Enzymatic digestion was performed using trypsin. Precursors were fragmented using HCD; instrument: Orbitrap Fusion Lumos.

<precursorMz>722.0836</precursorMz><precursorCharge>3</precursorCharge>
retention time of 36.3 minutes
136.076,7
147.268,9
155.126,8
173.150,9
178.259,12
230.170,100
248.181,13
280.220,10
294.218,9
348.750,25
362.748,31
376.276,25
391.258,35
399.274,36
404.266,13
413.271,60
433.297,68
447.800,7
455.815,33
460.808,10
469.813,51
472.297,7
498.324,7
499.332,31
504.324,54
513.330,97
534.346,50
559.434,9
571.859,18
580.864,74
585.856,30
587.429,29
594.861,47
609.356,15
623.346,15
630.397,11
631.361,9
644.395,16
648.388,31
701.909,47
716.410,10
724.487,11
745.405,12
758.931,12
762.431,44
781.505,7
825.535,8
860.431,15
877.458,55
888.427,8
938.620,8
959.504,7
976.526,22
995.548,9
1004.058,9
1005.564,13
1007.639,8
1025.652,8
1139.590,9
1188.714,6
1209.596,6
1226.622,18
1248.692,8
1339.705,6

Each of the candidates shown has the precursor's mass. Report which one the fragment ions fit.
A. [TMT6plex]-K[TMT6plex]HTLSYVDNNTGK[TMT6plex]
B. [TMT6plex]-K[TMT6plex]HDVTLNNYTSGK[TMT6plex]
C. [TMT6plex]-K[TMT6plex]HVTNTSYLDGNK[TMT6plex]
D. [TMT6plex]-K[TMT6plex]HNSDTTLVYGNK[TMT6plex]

A; [TMT6plex]-K[TMT6plex]HTLSYVDNNTGK[TMT6plex]. Matched b and y ions: 25 for A, 6 for B, 5 for C and 5 for D.

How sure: almost certain
Fragment assignments:
ion	m/z
tag ion	230.17
b5++	513.33
y2	433.30
b3++	413.27
y6	877.46
b5-H2O++	504.32
b4++	469.81
y3	534.35
b8++	701.91
b6++	594.86
y5	762.43
b2++	362.75
y4	648.39
b6-H2O++	585.86
b1	587.43
y1	376.28
y7	976.53
y9	1226.62
b7++	644.40
y6-NH3	860.43
b3-H2O++	404.27
y5-NH3	745.41
b9++	758.93
b2	724.49
precursor-NH3+++	716.41
b4-H2O++	460.81
y4-NH3	631.36
y8	1139.59
b1++	294.22
a1	559.43
b5-H2O	1007.64
b4	938.62
b5	1025.65
b3	825.54
Imm-Y	136.08
y7-NH3	959.50
y9-NH3	1209.60
y10	1339.71
b6	1188.71